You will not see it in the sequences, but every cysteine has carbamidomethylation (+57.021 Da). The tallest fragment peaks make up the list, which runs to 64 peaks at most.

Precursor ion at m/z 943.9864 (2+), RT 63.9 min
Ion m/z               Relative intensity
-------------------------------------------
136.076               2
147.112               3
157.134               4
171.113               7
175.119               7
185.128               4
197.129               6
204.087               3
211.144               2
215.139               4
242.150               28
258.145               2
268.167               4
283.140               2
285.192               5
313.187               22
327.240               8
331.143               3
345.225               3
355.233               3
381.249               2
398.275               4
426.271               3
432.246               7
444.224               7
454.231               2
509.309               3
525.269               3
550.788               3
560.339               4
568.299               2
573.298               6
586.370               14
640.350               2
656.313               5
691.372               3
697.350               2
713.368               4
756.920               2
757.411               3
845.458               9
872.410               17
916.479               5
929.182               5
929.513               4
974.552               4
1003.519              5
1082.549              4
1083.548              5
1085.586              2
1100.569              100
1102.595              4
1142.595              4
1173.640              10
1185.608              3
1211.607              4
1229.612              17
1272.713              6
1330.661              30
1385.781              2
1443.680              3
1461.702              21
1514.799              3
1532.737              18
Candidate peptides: {"IGAIAMTEPSAGSDLQGIR": 0.99}
Modifications: none
Bond coverage: 12 of 18
Protein match: Long-chain specific acyl-CoA dehydrogenase, mitochondrial (DPMN_077922, A0A9D3YPJ5)
Residues: 163-181
Taxon: Dreissena polymorpha
Measured neutral mass: 1885.958 Da
Labelled peaks:
ion	m/z
AI-CO internal	157.13
b2	171.11
y1	175.12
AI internal	185.13
b3	242.15
GAIA internal	313.19
a4	327.24
y3	345.23
b4	355.23
a5	398.28
b5	426.27
y11²⁺	550.79
y5	586.37
b7-H2O	640.35
y9	916.48
y10	1003.52
y11-H2O	1082.55
y11-NH3	1083.55
y11	1100.57
y12-H2O	1211.61
y12	1229.61
y13	1330.66
y14-H2O	1443.68
y14	1461.70
y15	1532.74

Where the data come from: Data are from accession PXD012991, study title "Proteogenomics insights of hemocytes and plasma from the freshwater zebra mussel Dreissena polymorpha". Species: Dreissena polymorpha. Proteins were digested with trypsin. Mass spectrometer used: Q Exactive.